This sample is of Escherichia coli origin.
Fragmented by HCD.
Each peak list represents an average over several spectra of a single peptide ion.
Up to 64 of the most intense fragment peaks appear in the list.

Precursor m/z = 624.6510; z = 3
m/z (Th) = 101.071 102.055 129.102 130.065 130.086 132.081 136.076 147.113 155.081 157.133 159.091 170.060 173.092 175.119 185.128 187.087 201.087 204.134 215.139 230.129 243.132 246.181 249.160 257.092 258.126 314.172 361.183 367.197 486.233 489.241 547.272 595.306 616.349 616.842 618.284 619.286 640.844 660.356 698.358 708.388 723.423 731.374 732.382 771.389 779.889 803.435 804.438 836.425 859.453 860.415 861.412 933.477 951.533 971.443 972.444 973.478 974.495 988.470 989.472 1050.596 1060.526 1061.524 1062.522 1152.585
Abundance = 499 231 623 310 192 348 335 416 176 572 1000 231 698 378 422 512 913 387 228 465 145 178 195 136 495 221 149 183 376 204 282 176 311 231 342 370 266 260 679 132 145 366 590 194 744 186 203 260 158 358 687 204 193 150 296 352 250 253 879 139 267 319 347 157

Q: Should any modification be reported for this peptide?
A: Yes, record deamidation on N5.

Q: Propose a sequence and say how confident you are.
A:
1) AEIYN[Deamidated]KDSNKLDLYGK: 95%

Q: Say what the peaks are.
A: 102.055 imm E, 129.102 y1-H2O, 130.086 y1-NH3, 136.076 imm Y, 147.113 y1, 173.092 a2, 201.087 b2, 204.134 y2, 314.172 b3, 367.197 y3, 595.306 y5, 640.844 y11²⁺, 698.358 y12²⁺, 708.388 y6, 779.889 y13²⁺, 836.425 y14²⁺, 1152.585 y10

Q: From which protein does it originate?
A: Putative outer membrane porin protein NmpC (nmpC, P21420), residues 24 to 39.

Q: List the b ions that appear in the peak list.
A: b2 and b3.